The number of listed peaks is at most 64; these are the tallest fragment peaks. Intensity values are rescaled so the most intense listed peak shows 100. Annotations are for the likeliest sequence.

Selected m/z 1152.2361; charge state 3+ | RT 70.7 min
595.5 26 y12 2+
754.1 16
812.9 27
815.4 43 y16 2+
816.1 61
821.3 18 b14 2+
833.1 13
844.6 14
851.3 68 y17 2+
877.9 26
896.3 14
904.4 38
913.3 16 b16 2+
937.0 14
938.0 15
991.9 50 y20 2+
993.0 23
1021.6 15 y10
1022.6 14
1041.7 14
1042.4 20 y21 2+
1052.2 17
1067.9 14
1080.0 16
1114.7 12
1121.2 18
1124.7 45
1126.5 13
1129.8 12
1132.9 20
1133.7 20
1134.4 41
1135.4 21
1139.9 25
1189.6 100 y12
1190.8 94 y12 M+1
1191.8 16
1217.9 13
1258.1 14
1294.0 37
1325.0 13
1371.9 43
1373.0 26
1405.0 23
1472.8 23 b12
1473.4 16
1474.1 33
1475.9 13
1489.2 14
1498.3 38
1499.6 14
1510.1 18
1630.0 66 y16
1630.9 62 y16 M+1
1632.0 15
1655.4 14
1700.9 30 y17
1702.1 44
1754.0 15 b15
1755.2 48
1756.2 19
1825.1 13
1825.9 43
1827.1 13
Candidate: FFNEVFRDSTQTPAIAPQSQPAATDSSVSVQK isolated at M+1
Estimated probability: 0.35
Could also be: FFNEVFR[Deamidated]DSTQTPAIAPQSQPAATDSSVSVQK [0.25]; FFN[Deamidated]EVFRDSTQTPAIAPQSQPAATDSSVSVQK [0.10]; FFNEVFRDSTQ[Deamidated]TPAIAPQSQPAATDSSVSVQK [0.10]
Precursor neutral mass: 3453.686 Da (M+1 peak)

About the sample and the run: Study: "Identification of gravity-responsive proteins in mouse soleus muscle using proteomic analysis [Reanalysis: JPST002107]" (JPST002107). Organism of origin: Mus musculus. Peptides were produced with trypsin as the protease. Fragmentation: CID; instrument: LTQ Orbitrap Elite. The fragment scans are low resolution (about ±0.5 m/z).